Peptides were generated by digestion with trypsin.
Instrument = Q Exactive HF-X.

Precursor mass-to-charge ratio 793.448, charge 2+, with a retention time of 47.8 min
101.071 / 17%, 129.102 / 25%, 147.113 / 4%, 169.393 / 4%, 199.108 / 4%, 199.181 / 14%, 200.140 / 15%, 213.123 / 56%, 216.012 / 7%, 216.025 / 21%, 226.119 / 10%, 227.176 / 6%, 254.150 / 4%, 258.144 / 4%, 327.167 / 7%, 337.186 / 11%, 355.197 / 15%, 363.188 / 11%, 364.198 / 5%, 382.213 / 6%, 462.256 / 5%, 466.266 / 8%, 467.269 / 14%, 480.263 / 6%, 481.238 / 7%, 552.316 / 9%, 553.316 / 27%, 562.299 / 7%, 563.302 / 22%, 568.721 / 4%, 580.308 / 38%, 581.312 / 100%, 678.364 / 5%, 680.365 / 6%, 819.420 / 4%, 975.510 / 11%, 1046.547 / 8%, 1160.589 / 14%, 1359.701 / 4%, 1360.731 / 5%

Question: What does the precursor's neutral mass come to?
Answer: It is 1584.881 Da, since (m/z − 1.00728) × 2 gives that value.

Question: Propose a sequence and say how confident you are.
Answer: LIAKNAGVNGSVVSEK [very strong, 99%]

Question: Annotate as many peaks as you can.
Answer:
129.102 y1-H2O
147.113 y1
199.181 a2
227.176 b2
258.144 y2-H2O
363.188 y3
462.256 y4
680.365 y14(2+)
819.420 y8
975.510 y10
1046.547 y11
1160.589 y12

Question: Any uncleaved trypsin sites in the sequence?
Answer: Yes: after K4 (1 in all).

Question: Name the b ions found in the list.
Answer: b2.